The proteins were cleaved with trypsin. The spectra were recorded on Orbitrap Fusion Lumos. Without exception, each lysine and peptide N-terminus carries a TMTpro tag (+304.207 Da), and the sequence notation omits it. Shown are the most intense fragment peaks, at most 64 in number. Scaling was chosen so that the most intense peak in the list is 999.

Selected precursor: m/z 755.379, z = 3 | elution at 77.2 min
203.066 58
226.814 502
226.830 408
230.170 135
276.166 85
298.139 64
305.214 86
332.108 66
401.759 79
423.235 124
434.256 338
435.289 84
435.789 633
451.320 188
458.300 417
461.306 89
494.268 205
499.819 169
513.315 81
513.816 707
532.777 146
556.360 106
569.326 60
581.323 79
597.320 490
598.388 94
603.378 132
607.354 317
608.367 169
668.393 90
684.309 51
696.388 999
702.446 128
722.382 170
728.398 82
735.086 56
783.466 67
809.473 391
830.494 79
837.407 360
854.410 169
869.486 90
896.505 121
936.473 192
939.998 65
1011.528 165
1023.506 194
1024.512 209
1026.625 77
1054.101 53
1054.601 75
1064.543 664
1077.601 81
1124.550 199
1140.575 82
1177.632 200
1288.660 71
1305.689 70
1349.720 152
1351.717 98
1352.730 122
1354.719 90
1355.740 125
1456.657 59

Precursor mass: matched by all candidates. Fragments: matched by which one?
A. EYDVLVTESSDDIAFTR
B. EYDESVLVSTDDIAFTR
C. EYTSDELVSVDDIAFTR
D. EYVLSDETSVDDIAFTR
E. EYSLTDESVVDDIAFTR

D, that is, EYVLSDETSVDDIAFTR.

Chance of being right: 99%
Fragment ions: 276.166: y2; 305.214: cleaved tag; 332.108: int(SDE); 423.235: y3; 434.256: b1; 494.268: y4; 569.326: a2; 597.320: b2; 607.354: y5; 668.393: a3; 696.388: b3; 722.382: y6; 809.473: b4; 837.407: y7; 896.505: b5; 936.473: y8; 1011.528: b6; 1023.506: y9; 1024.512: y9 13C; 1124.550: y10; 1140.575: b7